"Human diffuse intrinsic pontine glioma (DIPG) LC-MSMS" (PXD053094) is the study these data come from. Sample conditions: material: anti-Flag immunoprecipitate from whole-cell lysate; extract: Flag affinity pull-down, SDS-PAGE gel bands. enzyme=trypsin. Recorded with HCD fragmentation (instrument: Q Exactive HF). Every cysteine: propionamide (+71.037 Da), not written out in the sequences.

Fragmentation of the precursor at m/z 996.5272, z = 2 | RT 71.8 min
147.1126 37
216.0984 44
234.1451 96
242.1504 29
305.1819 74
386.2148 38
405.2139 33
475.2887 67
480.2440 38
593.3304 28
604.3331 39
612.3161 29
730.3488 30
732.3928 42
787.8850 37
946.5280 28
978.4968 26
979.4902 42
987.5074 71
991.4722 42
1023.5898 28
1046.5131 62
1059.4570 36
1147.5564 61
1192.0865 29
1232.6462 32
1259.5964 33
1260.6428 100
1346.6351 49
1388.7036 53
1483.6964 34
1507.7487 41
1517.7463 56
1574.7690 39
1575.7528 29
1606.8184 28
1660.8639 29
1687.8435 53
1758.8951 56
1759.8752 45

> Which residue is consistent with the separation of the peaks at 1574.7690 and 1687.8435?
Spacing 113.0745 -> leucine or isoleucine (L/I), residue mass 113.0841.

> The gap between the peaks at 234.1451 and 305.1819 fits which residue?
The spacing comes out at 71.0368. That corresponds to alanine (A), residue mass 71.0371.

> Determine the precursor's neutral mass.
The neutral mass is 1991.040 Da, from (m/z − 1.00728) × 2.

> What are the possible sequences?
ATGRPECFLTIQEGLASK (confidence 90%)

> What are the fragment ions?
y1 147.1126 | y2 234.1451 | int. IQ 242.1504 | y3 305.1819 | b4 386.2148 | y5 475.2887 | y6 604.3331 | b6 612.3161 | y7 732.3928 | b14 2+ 787.8850 | y9 946.5280 | parent-H2O 2+ 987.5074 | b9 1046.5131 | b10 1147.5564 | a11 1232.6462 | b11 1260.6428 | b12 1388.7036 | b13 1517.7463 | b14 1574.7690 | y14 1606.8184 | b15 1687.8435 | b16 1758.8951

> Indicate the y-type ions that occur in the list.
y1, y2, y3, y5, y6, y7, y9 and y14.

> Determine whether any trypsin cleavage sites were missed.
There are none.

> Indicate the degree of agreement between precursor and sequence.
The calculated m/z equals 996.5146; accordingly, the error equals +12.7 ppm.

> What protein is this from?
U3 small nucleolar ribonucleoprotein protein MPP10 (MPHOSPH10, O00566), residues 21 to 38.